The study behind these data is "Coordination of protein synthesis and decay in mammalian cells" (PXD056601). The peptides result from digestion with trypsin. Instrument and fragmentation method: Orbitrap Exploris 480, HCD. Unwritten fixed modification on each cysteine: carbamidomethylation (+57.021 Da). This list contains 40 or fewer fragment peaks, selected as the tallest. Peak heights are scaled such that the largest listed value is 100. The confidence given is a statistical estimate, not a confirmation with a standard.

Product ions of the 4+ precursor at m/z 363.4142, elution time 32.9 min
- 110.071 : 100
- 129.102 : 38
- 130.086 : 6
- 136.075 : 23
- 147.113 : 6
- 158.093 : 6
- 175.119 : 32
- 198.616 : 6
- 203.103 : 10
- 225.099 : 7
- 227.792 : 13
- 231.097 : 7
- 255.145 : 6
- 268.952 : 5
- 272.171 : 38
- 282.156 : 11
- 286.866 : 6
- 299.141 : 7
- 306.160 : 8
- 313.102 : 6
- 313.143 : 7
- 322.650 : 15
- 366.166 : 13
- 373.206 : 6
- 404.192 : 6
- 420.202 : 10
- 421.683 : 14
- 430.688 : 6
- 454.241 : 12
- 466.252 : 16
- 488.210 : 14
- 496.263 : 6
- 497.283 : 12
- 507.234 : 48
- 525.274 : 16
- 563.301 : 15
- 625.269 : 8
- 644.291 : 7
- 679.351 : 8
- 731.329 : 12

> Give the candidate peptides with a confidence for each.
MKTETESHSNMR
ID confidence: very strong, 99%

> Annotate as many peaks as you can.
110.071 imm. H, 158.093 y1-NH3, 175.119 y1, 203.103 int TE-CO, 225.099 int SH, 231.097 int TE, 306.160 y2, 322.650 y5++, 366.166 y6++, 420.202 y3, 421.683 y7-H2O++, 430.688 y7++, 507.234 y4, 644.291 y5, 731.329 y6
Another precursor seems to contribute: ERPAAPGHPR, 3+, precursor 363.20. Ions: 272.171 y2, 454.241 b4, 466.252 y4, 525.274 b5, 563.301 y5, 679.351 b7